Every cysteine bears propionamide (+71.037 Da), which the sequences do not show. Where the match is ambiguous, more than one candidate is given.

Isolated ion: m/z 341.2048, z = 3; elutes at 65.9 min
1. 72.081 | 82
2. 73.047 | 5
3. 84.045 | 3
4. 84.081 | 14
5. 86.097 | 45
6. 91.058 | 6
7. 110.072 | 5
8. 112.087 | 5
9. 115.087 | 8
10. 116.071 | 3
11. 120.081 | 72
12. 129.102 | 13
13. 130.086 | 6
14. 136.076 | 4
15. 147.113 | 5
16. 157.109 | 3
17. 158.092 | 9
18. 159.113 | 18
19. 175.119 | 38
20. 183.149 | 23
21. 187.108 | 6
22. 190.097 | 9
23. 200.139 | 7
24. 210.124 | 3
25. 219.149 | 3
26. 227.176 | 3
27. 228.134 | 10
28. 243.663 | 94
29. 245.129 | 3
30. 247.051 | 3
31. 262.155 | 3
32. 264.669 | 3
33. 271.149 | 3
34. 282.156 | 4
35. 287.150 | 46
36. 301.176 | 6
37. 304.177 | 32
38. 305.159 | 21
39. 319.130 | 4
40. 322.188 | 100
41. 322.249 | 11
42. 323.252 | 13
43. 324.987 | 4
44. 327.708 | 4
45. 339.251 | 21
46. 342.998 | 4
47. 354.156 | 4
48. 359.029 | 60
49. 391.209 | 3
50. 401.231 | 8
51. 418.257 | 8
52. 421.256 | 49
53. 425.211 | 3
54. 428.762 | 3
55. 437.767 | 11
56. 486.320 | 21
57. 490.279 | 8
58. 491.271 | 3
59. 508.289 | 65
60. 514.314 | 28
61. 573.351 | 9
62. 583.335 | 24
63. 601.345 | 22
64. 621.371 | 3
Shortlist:
#1 FRPISVFR, 99%
Mods: none
Chemical formula: C49H76N14O10
Bonds covered: 7 of 7
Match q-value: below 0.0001
Source protein: DDB1- and CUL4-associated factor 1 (DCAF1, Q9Y4B6)
Location: 1080-1087
Species: Homo sapiens
Measured neutral mass: 1020.593 Da
Ions assigned:
m/z 72.081: Imm-V
m/z 86.097: Imm-L/I
m/z 112.087: Imm-R-NH3
m/z 120.081: Imm-F
m/z 157.109: y1-H2O
m/z 158.092: y1-NH3
m/z 159.113: int. SV-CO
m/z 175.119: y1
m/z 187.108: int. SV
m/z 287.150: b2-NH3
m/z 301.176: b5++
m/z 304.177: b2
m/z 305.159: y2-NH3
m/z 322.188: y2
m/z 401.231: b3
m/z 421.256: y3
m/z 428.762: y7-H2O++
m/z 437.767: y7++
m/z 486.320: a4
m/z 490.279: y4-H2O
m/z 508.289: y4
m/z 514.314: b4
m/z 573.351: a5
m/z 583.335: b5-H2O
m/z 601.345: b5
m/z 621.371: y5

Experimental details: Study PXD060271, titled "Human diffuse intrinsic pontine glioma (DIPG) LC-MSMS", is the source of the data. Sample: Homo sapiens. Cleaved with trypsin. The peptide ions were fragmented by HCD; the mass spectrometer was Q Exactive HF.